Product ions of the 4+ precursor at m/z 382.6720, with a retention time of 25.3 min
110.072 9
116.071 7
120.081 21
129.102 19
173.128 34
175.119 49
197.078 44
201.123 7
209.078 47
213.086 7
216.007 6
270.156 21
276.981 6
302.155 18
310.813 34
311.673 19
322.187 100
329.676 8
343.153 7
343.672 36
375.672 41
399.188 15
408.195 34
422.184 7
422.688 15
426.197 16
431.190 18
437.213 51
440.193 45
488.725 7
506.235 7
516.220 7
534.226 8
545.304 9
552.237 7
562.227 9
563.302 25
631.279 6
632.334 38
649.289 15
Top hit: KRNGM(ox)M(ox)EPDDFR
ID confidence: confident
Formula: C61H98N20O22S2
Theoretical neutral mass: 1526.6606 Da
Precursor mass error: -1.1 ppm
Share of listed intensity explained: 45%
Bond coverage: 7 of 11
From protein: Alpha-actinin-3 (Actn3, O88990)
Protein's organism: Mus musculus
Neutral mass: 1526.659 Da
Interpreted peaks: 175.12 = y1 +R | 322.19 = y2 +F | 437.21 = y3 +D | 552.24 = y4 +D | 649.29 = y5 +P | 302.16 = b5^2 | 375.67 = b6^2 +M(ox) | 440.19 = b7^2 +E | 488.73 = b8^2 +P | 534.23 = y4-H2O | 631.28 = y5-H2O | 431.19 = b7-H2O^2 | 213.09 = PD internal | 120.08 = immonium F

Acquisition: Organism of origin: Mus musculus. Conditions of this sample: extract: anion exchange (Resource Q) protein complex fraction, SDS-PAGE lane in-gel digest. Proteins were proteolysed with trypsin. Run on Q Exactive, fragmented with HCD.